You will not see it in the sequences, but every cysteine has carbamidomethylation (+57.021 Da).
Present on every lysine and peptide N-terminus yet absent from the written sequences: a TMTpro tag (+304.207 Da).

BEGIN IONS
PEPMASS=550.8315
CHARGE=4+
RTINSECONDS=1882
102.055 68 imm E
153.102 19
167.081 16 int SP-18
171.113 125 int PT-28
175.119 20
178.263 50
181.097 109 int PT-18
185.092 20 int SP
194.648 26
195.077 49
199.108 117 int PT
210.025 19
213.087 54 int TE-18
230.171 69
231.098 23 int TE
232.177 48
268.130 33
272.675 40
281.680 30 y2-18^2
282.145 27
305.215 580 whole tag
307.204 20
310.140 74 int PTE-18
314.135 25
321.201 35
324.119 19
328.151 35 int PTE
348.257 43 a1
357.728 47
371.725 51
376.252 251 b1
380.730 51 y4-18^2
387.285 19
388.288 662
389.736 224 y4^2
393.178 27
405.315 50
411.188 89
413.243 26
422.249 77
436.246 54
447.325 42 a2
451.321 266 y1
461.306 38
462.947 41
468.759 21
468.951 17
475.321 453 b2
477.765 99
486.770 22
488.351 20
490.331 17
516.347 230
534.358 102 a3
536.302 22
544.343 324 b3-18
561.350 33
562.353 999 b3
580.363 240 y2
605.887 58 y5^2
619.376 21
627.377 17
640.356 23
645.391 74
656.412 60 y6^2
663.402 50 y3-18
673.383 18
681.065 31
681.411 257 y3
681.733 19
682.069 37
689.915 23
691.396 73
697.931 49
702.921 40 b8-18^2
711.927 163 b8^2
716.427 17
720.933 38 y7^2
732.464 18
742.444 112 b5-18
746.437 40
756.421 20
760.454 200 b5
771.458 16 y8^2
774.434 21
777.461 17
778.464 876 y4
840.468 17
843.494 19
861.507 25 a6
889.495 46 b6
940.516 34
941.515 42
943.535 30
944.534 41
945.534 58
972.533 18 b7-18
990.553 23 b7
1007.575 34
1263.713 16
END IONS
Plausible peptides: {"AVSPTETKPTEK": 0.99}
Modified residues: only the fixed ones
Theoretical neutral mass: 2199.2932 Da
Error: +1.7 ppm
Share of listed intensity explained: 68%
Source protein: Titin (Ttn, A2ASS6)
Organism: Mus musculus

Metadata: In terms of species, the sample is from Mus musculus. Recorded for this sample: material: heart. Protease for the digest: trypsin. Mass spectrometer Orbitrap Fusion Lumos, fragmentation HCD.